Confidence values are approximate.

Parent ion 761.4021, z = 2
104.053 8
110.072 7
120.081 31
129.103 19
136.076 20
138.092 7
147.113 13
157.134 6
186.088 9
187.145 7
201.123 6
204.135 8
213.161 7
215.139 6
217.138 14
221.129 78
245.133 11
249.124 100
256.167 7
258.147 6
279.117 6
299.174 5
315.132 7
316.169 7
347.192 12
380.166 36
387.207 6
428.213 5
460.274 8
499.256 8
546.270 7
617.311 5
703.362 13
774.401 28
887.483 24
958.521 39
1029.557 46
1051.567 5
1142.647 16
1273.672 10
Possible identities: {"TFMLAAIANELAEK": "99%"}
Error: -0.8 ppm
Bonds covered: 10 of 13
Protein match: Replicative helicase loader DnaI (dnaI, P06567)
Protein positions: 175-188
Protein's organism: Bacillus subtilis
Residues whose order the peaks leave open: T1-F2, N9-E10, A12-E13
Ion assignments: immonium M (104.053) | immonium F (120.081) | y1-18 (129.103) | y1 (147.113) | int. AN (186.088) | int. ML-28 (217.138) | a2 (221.129) | int. ML (245.133) | b2 (249.124) | int. LAA (256.167) | y2-18 (258.147) | int. FM (279.117) | int. IAN (299.174) | int. ANE (315.132) | int. MLA (316.169) | y3 (347.192) | b3 (380.166) | int. MLAA (387.207) | int. IANE (428.213) | y4 (460.274) | b5-18 (546.270) | b6-18 (617.311) | y6 (703.362) | y7 (774.401) | y8 (887.483) | y9 (958.521) | y10 (1029.557) | y11 (1142.647) | y12 (1273.672)

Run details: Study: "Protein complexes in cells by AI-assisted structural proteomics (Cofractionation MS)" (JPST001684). Organism(s): Bacillus subtilis subsp. subtilis str. 168. Recorded for this sample: strain: 168. Protease used: trypsin. Acquisition was done on Q Exactive.